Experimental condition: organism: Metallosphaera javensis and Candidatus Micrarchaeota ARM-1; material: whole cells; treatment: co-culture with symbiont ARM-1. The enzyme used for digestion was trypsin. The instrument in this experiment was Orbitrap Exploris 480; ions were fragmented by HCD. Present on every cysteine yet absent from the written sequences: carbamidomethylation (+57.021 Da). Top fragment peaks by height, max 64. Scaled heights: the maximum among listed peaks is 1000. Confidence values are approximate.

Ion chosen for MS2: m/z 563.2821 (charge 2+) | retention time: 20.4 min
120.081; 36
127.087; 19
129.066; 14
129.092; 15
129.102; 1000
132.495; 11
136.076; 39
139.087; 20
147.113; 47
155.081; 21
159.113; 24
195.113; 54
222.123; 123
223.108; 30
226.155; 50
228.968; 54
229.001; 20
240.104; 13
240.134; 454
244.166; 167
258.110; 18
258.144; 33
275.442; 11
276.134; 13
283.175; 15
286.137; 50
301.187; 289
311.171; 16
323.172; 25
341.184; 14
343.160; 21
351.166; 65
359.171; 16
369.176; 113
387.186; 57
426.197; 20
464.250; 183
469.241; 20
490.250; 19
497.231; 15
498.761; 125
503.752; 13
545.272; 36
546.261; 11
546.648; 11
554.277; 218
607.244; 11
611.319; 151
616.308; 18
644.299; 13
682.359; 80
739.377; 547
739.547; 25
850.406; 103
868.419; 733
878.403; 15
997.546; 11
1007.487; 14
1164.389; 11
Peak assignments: y1 147.113, y2 244.166, y3 301.187, y4 464.250, y5 611.319, y6 682.359, y7 739.377, y8 868.419, y9^2 498.761, b2 258.144, b3 387.186, y1-H2O 129.102, y2-H2O 226.155, y3-H2O 283.175, y8-H2O 850.406, y9-NH3^2 490.250, b2-H2O 240.134, b3-H2O 369.176, b4-H2O 426.197, b5-H2O 497.231, b6-H2O 644.299, precursor-H2O^2 554.277, int(GP-CO) 127.087, int(GA) 129.066, int(GP) 155.081, int(EGA) 258.110, int(GAF) 276.134, immonium F 120.081, immonium Y 136.076
Best hit: EKEGAFYGPK - 99%
Theoretical neutral mass: 1124.5502 Da
Backbone bonds with an ion: 9 of 9
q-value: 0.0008
Measured neutral mass: 1124.550 Da
Order not shown by the fragments: none